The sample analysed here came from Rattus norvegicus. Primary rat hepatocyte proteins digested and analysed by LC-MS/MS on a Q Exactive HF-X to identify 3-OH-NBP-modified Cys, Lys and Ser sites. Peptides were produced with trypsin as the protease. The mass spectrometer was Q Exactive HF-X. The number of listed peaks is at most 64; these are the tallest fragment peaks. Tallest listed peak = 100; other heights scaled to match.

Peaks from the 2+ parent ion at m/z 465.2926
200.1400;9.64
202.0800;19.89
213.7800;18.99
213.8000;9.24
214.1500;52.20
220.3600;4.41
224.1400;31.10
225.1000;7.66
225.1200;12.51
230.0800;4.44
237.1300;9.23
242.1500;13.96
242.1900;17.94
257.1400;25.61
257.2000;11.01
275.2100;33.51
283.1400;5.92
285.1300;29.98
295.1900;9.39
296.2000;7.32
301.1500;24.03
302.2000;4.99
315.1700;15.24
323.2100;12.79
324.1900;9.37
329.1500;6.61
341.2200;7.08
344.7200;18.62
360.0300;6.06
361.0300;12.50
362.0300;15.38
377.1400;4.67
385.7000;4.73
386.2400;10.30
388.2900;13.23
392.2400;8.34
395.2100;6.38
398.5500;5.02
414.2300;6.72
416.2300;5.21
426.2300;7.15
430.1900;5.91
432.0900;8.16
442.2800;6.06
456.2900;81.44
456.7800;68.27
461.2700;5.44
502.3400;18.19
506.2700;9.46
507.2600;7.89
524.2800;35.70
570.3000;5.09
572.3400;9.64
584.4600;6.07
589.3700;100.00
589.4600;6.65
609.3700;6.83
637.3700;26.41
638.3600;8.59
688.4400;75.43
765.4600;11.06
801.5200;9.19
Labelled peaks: 275.2100 y2, 388.2900 y3, 502.3400 y4, 589.3700 y5, 295.1900 y5^2+, 688.4400 y6, 344.7200 y6^2+, 801.5200 y7, 242.1500 b2, 341.2200 b3, 392.2400 b7^2+, 257.2000 y2-H2O, 572.3400 y5-NH3, 224.1400 b2-H2O, 225.1200 b2-NH3, 323.2100 b3-H2O, 324.1900 b3-NH3, 524.2800 b5-H2O, 637.3700 b6-H2O, 638.3600 b6-NH3, 765.4600 b7-H2O, 456.2900 p-H2O^2+, 456.7800 p-NH3^2+, 283.1400 VSN-H2O internal, 301.1500 VSN internal, 315.1700 SNL internal
First choice: QLVSNLKK (near certain, 99%)
Mass error: +0.1 ppm | Matched intensity: 64% | Termini: one end was not made by the enzyme | Residues whose order the peaks leave open: none